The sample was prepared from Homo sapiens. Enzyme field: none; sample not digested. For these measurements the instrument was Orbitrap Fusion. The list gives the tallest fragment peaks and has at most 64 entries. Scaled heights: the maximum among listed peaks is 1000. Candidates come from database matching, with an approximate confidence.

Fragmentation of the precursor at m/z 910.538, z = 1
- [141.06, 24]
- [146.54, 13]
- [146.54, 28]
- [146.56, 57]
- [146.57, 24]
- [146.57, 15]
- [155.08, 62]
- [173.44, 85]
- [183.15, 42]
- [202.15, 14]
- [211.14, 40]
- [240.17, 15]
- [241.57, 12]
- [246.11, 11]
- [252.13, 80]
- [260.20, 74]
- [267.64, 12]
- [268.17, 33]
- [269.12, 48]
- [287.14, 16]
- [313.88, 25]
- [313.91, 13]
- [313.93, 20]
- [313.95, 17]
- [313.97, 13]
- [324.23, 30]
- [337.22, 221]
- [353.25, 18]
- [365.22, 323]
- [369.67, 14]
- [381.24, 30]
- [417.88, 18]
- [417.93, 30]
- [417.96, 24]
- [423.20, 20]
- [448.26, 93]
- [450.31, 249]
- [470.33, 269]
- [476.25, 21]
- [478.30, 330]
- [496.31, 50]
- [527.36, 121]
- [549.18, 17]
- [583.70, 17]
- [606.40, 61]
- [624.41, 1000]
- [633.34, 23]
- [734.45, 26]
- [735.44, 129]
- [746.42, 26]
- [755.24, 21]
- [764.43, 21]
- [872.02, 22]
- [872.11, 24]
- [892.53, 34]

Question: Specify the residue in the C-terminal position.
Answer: K, lysine.

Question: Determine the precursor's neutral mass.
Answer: Taking the proton mass 1.00728 off the m/z and then multiplying by 1 gives 909.531 Da.

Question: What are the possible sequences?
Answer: GTQPGPLLK
Est. probability: 0.99

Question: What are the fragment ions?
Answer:
624.41: y6
478.30: internal-PGPLL
365.22: internal-PGPL
470.33: y4
735.44: y7-NH3
527.36: y5
252.13: internal-PGP
260.20: y2
155.08: internal-PG
183.15: internal-PL-CO
211.14: internal-PL
892.53: prec-H2O
268.17: internal-GPL
324.23: internal-PLL
746.42: b8-H2O
633.34: b7-H2O
764.43: b8
423.20: b5-H2O
287.14: b3

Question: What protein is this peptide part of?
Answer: Inter-alpha-trypsin inhibitor heavy chain H5 (ITIH5, Q86UX2), residues 656 to 664.

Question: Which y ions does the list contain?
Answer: y2, y4, y5 and y6.

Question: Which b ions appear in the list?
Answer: b3 and b8.

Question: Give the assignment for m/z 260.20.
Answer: m/z 260.20 = y2; the last 2 residues (LK), charge 1+.